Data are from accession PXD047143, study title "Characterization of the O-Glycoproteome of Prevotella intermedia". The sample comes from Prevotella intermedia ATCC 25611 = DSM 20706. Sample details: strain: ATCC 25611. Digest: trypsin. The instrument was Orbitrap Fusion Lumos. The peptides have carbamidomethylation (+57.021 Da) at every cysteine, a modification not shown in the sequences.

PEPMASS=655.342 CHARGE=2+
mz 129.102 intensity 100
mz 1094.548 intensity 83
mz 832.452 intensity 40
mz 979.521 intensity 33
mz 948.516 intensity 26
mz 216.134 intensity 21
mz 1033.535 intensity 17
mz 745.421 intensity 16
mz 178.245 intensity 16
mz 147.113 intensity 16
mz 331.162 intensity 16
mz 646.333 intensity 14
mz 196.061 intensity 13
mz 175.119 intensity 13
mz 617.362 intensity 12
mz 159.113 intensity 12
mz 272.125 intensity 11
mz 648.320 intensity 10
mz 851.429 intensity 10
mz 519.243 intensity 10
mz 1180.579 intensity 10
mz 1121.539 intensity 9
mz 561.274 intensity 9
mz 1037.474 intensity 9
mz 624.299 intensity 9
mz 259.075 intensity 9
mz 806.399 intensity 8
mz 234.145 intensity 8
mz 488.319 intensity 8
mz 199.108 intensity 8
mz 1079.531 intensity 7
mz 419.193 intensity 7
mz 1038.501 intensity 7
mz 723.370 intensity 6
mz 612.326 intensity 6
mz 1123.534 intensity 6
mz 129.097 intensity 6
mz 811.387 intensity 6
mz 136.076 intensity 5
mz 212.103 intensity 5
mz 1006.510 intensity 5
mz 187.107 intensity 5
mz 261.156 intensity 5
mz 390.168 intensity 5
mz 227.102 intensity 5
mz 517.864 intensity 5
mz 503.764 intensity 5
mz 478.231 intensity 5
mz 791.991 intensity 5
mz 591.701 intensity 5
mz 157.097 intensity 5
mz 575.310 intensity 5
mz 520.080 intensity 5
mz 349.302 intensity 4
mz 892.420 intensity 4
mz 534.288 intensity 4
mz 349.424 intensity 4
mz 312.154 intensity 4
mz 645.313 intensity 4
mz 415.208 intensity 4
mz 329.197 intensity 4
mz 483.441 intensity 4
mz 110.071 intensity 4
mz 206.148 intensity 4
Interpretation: SKDFSQEVTIR
Assignment confidence: confident
Other candidates: none found
Elemental formula: C56H92N16O20 | Backbone bonds with an ion: 7 of 10 | Residues the ladder does not order: S1-K2, V8-I10
Ions assigned:
1094.548	y9
832.452	y7
979.521	y8
216.134	b2
745.421	y6
331.162	b3
646.333	prec-H2O++
175.119	y1
617.362	y5
488.319	y4
199.108	b2-NH3
478.231	b4